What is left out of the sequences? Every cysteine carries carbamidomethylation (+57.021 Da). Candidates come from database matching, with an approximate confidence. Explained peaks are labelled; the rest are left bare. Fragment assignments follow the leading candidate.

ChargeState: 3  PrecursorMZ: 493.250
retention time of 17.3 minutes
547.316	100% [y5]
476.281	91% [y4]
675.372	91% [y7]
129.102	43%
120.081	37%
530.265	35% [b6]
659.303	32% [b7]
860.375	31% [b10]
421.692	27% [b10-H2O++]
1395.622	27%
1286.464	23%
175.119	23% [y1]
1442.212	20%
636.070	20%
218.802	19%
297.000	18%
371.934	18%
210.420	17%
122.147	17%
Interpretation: RATGSGEGSGAASTLR
P(correct): 90%
Competing matches: none in contention
PTMs: none; Intensity explained: 62%; Cleavages seen: 7 of 15; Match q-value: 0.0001; Organism: Toxoplasma gondii; Precursor neutral mass: 1476.728 Da; Stretches of unproven order: R1-G6, G8-S9, S13-L15

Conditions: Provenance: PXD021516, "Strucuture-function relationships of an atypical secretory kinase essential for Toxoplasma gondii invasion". This sample is of Toxoplasma gondii GT1 origin. The enzyme used for digestion was trypsin. Spectra were acquired on Q Exactive Plus.